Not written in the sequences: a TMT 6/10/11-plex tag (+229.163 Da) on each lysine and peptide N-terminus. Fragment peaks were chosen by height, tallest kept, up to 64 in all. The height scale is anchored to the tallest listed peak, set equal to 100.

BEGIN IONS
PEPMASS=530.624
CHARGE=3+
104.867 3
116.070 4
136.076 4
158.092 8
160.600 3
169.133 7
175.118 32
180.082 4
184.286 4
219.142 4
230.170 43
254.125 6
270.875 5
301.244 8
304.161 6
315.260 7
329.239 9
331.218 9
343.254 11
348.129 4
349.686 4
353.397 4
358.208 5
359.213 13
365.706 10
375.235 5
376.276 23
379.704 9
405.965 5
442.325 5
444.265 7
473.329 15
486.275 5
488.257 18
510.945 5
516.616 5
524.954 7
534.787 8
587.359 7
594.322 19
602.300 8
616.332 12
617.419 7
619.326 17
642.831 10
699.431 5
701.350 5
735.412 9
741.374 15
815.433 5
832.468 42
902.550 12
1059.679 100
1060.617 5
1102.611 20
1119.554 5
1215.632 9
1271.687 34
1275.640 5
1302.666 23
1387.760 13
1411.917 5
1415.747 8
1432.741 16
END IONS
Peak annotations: y1-NH3 (158.092) | y1 (175.118) | whole tag (230.170) | a1 (331.218) | y3-NH3 (358.208) | b1 (359.213) | y3 (375.235) | b4++ (379.704) | y9-NH3++ (486.275) | b2 (488.257) | prec-NH3+++ (524.954) | b8++ (534.787) | b3 (602.300) | y11++ (616.332) | y6-NH3 (619.326) | b10-H2O++ (642.831) | y7 (735.412) | b4-NH3 (741.374) | y8 (832.468) | y10 (1102.611) | b9 (1215.632) | b10 (1302.666) | a11 (1387.760) | b11 (1415.747)
Sequence: EENRPVGGFSLR (near certain)
Mods: only the fixed ones | Monoisotopic mass: 1588.8524 Da | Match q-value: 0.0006 | Order taken from the database: V6-G8

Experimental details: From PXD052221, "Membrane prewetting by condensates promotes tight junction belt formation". Taxon: Canis lupus familiaris. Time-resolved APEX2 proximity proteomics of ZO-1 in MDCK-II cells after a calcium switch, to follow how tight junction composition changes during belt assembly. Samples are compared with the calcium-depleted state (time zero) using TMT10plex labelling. Sample details: strain: MDCK-II. Digestion of the proteins employed trypsin. The peptides were measured on Orbitrap Fusion Lumos.